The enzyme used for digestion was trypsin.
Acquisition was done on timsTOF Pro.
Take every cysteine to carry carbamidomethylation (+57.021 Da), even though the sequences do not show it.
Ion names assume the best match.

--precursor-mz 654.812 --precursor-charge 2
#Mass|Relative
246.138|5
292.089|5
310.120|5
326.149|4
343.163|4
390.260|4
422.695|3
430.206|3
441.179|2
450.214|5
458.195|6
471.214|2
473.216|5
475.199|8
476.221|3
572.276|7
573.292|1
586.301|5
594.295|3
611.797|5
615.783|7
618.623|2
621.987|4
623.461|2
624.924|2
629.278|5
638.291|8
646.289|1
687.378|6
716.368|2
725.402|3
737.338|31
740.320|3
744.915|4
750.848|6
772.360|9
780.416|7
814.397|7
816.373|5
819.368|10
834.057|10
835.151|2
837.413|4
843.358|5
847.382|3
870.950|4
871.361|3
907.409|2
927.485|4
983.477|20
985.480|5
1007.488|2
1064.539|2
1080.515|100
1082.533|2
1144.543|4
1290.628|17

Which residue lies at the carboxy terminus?
Arginine, symbol R.

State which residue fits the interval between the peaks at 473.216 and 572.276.
gap=99.060; residue=valine (V); residue mass=99.068

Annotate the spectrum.
476.221 is y3, 737.338 is y5, 983.477 is y7, 1080.515 is y8, 326.149 is b3, 473.216 is b4, 572.276 is b5, 819.368 is y6-NH3, 816.373 is b7-NH3, 646.289 is parent-NH3²⁺

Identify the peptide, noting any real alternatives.
NNPFVNFWDR - near certain